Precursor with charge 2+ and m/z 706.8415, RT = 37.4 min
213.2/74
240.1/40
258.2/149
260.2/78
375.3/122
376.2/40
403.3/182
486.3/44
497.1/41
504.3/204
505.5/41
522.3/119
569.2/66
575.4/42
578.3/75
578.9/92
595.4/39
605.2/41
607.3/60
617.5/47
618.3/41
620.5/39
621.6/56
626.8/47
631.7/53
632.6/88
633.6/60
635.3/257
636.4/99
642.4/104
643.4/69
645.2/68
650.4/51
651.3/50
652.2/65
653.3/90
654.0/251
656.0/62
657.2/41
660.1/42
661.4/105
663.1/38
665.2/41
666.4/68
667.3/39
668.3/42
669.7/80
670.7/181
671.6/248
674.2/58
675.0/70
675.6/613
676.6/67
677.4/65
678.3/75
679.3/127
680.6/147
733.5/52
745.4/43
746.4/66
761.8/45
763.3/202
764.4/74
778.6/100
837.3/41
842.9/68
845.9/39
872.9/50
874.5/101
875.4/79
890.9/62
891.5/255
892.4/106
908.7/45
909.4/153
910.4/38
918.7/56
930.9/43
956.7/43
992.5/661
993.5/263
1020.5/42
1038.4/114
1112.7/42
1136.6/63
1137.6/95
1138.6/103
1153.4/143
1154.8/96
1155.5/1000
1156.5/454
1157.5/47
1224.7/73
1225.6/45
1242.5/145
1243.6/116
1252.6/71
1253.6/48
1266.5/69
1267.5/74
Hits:
#1 [+57.0215]-LSYTQQMEDLK	0.80
Peak assignments:
b2-H2O: 240.1
b2: 258.2
y2: 260.2
y3: 375.3
y3 M+1: 376.2
b3-H2O: 403.3
y4 or b4-H2O: 504.3
b4: 522.3
y9 2+: 578.3
y5-NH3: 618.3
y5: 635.3
y5 M+1: 636.4
b5: 650.4
y6-H2O: 745.4
y6-NH3: 746.4
y6: 763.3
y6 M+1: 764.4
y7 or b7-H2O: 891.5
b7: 909.4
b7 M+1: 910.4
y8: 992.5
y8 M+1: 993.5
b8-H2O: 1020.5
b8: 1038.4
b9: 1153.4
y9: 1155.5
y9 M+1: 1156.5
y10: 1242.5
y10 M+1: 1243.6
b10: 1266.5

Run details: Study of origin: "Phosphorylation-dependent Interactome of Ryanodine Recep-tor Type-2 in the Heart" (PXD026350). Source organism: Mus musculus. The sample: material: heart ventricle lysate; treatment: anti-RyR2 antibody. Cleaved with trypsin. The spectra come from LTQ Orbitrap Discovery, and fragmentation was by CID. Low-resolution MS/MS; allow 0.5 m/z on fragment masses.